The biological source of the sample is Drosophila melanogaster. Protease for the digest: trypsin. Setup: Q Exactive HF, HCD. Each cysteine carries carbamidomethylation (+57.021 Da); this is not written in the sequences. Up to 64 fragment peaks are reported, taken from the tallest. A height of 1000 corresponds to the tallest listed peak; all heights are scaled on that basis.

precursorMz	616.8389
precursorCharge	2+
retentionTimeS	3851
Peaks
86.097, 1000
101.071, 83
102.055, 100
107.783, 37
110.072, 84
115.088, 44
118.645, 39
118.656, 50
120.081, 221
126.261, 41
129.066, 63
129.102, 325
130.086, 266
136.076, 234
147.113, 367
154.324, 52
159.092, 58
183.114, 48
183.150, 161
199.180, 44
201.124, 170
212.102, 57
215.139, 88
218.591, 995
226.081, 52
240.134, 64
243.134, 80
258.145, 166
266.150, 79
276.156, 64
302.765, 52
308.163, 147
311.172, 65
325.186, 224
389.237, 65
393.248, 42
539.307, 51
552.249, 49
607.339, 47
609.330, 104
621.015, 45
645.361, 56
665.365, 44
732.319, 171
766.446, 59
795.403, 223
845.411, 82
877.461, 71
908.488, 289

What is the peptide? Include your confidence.
NPIIWSEFVK
P(correct): 99%

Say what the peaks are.
86.097 (imm(L/I)), 102.055 (imm(E)), 120.081 (imm(F)), 129.102 (y1-H2O), 130.086 (y1-NH3), 147.113 (y1), 159.092 (imm(W)), 212.102 (b2), 308.163 (b3-NH3), 325.186 (b3), 393.248 (y3), 609.330 (y5), 795.403 (y6), 908.488 (y7)